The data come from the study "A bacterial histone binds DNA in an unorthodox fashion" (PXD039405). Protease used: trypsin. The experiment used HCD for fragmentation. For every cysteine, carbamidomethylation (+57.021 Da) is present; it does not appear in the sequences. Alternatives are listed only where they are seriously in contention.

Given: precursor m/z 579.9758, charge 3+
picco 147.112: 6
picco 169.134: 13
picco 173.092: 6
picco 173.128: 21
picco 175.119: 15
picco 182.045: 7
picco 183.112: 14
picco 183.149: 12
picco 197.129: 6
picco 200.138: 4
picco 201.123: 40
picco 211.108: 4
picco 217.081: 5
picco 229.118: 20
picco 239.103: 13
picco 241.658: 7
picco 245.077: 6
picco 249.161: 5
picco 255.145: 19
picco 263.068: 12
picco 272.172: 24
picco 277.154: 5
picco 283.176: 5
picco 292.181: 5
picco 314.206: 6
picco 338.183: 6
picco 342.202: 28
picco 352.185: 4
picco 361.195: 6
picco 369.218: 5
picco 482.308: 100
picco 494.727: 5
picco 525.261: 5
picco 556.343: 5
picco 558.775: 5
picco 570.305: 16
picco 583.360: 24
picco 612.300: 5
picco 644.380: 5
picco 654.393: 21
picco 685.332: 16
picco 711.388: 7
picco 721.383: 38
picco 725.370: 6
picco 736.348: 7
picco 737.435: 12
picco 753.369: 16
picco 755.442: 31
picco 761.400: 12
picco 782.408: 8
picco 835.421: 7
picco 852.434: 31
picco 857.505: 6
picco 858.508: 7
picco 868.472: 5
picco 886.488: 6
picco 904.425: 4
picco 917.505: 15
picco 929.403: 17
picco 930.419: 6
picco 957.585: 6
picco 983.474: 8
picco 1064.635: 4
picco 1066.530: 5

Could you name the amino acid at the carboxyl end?
The residue is arginine (R).

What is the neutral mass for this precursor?
The neutral mass is 1736.906 Da, from (m/z − 1.00728) × 3.

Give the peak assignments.
175.12 [y1], 272.17 [y2], 482.31 [y4], 241.66 [y4^2], 583.36 [y5], 292.18 [y5^2], 654.39 [y6], 755.44 [y7], 886.49 [y8], 753.37 [b7], 852.43 [b8], 983.47 [b9], 782.41 [b15^2], 255.15 [y2-17], 283.18 [y5-18^2], 737.44 [y7-18], 369.22 [y7-18^2], 868.47 [y8-18], 736.35 [b7-17], 725.37 [b14-17^2], 173.09 [int TA]

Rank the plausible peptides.
GNSPHFLVMTATPIPR (prob. 99%)